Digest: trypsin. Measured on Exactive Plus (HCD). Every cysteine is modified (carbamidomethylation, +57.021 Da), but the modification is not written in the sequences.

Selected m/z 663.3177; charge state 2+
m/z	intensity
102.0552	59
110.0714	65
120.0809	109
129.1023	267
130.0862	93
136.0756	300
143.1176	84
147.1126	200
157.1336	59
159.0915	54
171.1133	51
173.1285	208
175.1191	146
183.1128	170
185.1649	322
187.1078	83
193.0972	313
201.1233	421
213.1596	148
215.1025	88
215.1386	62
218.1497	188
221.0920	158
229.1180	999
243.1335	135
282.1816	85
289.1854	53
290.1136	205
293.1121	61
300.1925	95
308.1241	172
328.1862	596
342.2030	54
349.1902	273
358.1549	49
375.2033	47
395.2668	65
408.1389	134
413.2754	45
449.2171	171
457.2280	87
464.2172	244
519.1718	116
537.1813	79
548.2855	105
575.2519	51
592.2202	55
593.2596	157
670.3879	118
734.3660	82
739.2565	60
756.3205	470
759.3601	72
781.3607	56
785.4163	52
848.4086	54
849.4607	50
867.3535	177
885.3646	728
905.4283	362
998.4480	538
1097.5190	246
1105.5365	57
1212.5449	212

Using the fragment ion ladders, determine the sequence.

The neutral mass calculated from the precursor m/z 663.3177 and charge 2+ is 1324.621 Da.

y ladder (C-terminus first), start = water + proton (19.018):
y1 147.1126: +128.0948 = K
y2 218.1497: +71.0371 = A
y3 349.1902: +131.0405 = M
y4 464.2172: +115.0270 = D
y5 593.2596: +129.0424 = E
y6 756.3205: +163.0609 = Y
y7 885.3646: +129.0441 = E
y8 998.4480: +113.0834 = L/I
y9 1097.5190: +99.0710 = V
y10 1212.5449: +115.0259 = D
Between the last y ion and the whole peptide (MH+): 113.08 = L/I

Series: b; read from: N-terminus; start: a proton (1.007):
b2 229.1180: +228.1107 = a gap that may be D + L/I, or E + V, or M + P (this step gives no order)
b3 328.1862: +99.0682 = V

The peptide comes out as IDVIEYEDMAK, calculated mass 1324.622 Da. Caveat: nothing in these steps tells L from I.

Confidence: 0.99
What each peak is: y1+ 147.11, y2+ 218.15, y3+ 349.19, y4+ 464.22, y5+ 593.26, y6+ 756.32, y7+ 885.36, y8+ 998.45, y9+ 1097.52, y10+ 1212.54, b2+ 229.12, b3+ 328.19, y1-H2O+ 129.10, y1-NH3+ 130.09, y5-H2O+ 575.25, y7-H2O+ 867.35, a2+ 201.12, a3+ 300.19, internal VI-CO 185.16, internal DV-CO 187.11, internal VI 213.16, internal DV 215.10, internal IE-CO 215.14, internal IE 243.13, internal EY 293.11, internal VIE 342.20, internal YED 408.14, internal DVIE 457.23, internal EYED 537.18, immonium E 102.06, immonium Y 136.08